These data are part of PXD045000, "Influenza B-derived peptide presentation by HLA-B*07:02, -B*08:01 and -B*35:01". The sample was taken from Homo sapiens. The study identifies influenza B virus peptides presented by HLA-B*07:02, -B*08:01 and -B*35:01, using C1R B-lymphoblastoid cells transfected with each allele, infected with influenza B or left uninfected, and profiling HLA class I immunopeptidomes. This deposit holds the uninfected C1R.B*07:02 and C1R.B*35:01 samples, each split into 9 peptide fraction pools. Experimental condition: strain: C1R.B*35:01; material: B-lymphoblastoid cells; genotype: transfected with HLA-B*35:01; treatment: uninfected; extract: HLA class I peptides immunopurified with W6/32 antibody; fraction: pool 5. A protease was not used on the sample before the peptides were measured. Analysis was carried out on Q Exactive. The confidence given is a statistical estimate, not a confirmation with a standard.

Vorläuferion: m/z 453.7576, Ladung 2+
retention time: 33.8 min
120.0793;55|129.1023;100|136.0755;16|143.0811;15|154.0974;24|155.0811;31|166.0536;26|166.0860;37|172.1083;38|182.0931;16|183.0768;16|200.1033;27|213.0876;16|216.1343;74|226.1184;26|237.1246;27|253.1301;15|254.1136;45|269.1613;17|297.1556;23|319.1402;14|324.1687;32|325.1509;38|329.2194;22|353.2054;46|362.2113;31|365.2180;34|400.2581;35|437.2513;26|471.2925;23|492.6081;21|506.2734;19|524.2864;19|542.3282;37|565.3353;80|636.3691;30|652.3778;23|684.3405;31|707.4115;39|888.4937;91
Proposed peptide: QAAALSKAF (confident, 99%)
Molecular formula: C41H67N11O12
Calculated monoisotopic mass: 905.4971 Da
Mass error: +3.9 ppm
Intensity explained: 58%
Backbone bonds with an ion: 6 of 8
Protein: Hypoxia up-regulated protein 1 (HYOU1, Q9Y4L1)
Residues: 422-430
What each peak is: 120.0793 imm F | 143.0811 int AA | 166.0860 y1 | 172.1083 a2 | 182.0931 b2-H2O | 183.0768 b2-NH3 | 200.1033 b2 | 216.1343 int SK | 237.1246 y2 | 253.1301 b3-H2O | 254.1136 b3-NH3 | 324.1687 b4-H2O | 325.1509 b4-NH3 | 329.2194 int LSK | 362.2113 b8-H2O²⁺ | 365.2180 y3 | 400.2581 int ALSK | 437.2513 b5-H2O | 524.2864 b6-H2O | 565.3353 y5 | 636.3691 y6 | 652.3778 b7-H2O | 707.4115 y7